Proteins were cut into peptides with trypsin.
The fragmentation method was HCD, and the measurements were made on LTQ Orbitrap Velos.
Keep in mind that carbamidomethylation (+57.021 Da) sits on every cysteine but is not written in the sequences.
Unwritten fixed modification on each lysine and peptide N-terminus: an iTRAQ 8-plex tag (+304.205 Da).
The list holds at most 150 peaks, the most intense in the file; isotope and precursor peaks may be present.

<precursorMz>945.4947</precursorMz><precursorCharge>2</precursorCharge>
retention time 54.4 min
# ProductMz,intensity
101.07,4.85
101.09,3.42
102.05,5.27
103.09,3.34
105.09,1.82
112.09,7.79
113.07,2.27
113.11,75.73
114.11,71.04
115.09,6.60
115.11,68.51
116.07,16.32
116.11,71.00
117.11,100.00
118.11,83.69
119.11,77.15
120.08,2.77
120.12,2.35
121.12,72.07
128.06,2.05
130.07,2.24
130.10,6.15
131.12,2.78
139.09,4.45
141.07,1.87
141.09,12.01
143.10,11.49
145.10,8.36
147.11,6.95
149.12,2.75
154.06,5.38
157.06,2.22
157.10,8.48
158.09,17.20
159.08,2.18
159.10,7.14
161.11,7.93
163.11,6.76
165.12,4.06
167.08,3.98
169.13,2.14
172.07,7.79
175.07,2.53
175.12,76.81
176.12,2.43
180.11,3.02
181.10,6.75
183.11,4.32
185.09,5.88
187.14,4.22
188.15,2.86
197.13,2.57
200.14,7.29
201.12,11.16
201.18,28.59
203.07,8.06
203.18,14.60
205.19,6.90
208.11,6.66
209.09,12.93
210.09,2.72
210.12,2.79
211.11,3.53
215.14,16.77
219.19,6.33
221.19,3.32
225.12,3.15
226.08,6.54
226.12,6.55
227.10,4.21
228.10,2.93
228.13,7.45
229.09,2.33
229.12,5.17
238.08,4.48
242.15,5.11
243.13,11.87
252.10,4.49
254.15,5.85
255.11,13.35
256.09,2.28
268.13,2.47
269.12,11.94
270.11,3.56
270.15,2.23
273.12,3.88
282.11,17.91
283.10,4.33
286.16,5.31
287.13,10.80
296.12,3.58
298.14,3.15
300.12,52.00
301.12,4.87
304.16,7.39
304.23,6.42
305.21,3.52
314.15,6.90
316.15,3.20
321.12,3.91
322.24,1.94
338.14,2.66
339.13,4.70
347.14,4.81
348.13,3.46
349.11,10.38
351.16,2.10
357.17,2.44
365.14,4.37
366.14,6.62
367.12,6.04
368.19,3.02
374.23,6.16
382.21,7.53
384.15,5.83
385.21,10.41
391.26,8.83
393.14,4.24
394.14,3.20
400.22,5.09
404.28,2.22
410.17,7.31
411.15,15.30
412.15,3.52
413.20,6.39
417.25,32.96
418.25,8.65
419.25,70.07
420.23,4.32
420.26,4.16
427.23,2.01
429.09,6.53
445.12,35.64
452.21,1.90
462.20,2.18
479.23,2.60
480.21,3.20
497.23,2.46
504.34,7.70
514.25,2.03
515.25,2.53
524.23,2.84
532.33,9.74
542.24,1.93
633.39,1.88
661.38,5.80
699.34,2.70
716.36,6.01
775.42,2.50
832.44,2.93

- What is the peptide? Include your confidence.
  {"NLENGTLQPSDLER": "99%"}

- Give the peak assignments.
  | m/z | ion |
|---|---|
| 101.07 | Imm-Q |
| 102.05 | Imm-E |
| 112.09 | Imm-R-17 |
| 113.11 | reporter ion |
| 114.11 | reporter ion |
| 115.11 | reporter ion |
| 116.11 | reporter ion |
| 117.11 | reporter ion |
| 118.11 | reporter ion |
| 119.11 | reporter ion |
| 120.12 | reporter ion |
| 121.12 | reporter ion |
| 158.09 | y(1)-17 |
| 175.12 | y(1) |
| 176.12 | y(1) 13C |
| 255.11 | int. NGT-18 |
| 273.12 | int. NGT |
| 282.11 | int. PSD-18 |
| 287.13 | y(2)-17 |
| 298.14 | int. SDL-18 |
| 300.12 | int. PSD |
| 301.12 | int. PSD 13C |
| 304.16 | y(2) |
| 305.21 | intact tag |
| 316.15 | int. SDL |
| 357.17 | int. LEN |
| 391.26 | a(1) |
| 400.22 | y(3)-17 |
| 413.20 | int. PSDL |
| 417.25 | y(3) |
| 418.25 | y(3) 13C |
| 419.25 | b(1) |
| 420.26 | b(1) 13C |
| 504.34 | a(2) |
| 515.25 | y(4)-17 |
| 532.33 | b(2) |
| 542.24 | int. PSDLE |
| 633.39 | a(3) |
| 661.38 | b(3) |
| 699.34 | y(6)-17 |
| 716.36 | y(6) |
| 775.42 | b(4) |
| 832.44 | b(5) |

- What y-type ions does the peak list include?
  y1, y2, y3 and y6.

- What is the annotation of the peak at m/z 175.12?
  You are looking at y(1) at m/z 175.12, which corresponds to the last residue (R), charge 1+.